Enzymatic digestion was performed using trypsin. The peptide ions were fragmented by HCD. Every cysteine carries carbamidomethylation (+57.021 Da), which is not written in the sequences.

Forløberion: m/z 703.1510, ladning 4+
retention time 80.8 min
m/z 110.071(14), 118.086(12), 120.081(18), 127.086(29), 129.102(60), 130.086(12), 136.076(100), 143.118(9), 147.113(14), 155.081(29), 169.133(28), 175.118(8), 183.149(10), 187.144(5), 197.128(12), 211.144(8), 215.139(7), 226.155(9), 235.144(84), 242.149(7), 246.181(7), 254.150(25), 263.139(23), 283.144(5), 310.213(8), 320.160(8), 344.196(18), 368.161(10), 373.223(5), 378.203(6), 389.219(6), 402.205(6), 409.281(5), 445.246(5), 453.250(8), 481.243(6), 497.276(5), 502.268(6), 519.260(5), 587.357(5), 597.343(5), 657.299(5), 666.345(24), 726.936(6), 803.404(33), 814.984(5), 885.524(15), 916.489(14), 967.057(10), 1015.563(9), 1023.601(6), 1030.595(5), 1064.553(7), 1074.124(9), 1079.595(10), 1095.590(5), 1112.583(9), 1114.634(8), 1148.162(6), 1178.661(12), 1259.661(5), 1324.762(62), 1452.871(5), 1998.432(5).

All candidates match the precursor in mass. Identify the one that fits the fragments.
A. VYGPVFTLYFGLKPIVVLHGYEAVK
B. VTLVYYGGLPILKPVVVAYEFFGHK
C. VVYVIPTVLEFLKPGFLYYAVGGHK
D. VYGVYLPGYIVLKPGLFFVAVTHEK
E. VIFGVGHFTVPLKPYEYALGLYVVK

Option: A; peptide: VYGPVFTLYFGLKPIVVLHGYEAVK.

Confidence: 0.99
Fragment ions: 110.071 = H immonium, 120.081 = F immonium, 127.086 = int(GP-CO), 129.102 = y1-H2O, 130.086 = y1-NH3, 136.076 = Y immonium, 147.113 = y1, 155.081 = int(GP), 169.133 = int(PV-CO), 183.149 = int(PI-CO), 187.144 = int(TL-CO), 197.128 = int(PV), 211.144 = int(PI), 215.139 = int(TL), 226.155 = int(KP), 235.144 = a2, 246.181 = y2, 254.150 = int(GPV), 263.139 = b2, 310.213 = int(PIV), 320.160 = b3, 344.196 = int(PVF), 368.161 = int(YFG), 378.203 = int(TLY), 402.205 = y7++, 409.281 = int(PIVV), 445.246 = int(PVFT), 481.243 = int(LYFG), 666.345 = y6, 726.936 = y13++, 803.404 = y7, 885.524 = y16++, 916.489 = y8, 967.057 = y17++, 1015.563 = y9, 1023.601 = y18++, 1074.124 = y19++, 1114.634 = y10, 1324.762 = y12, 1452.871 = y13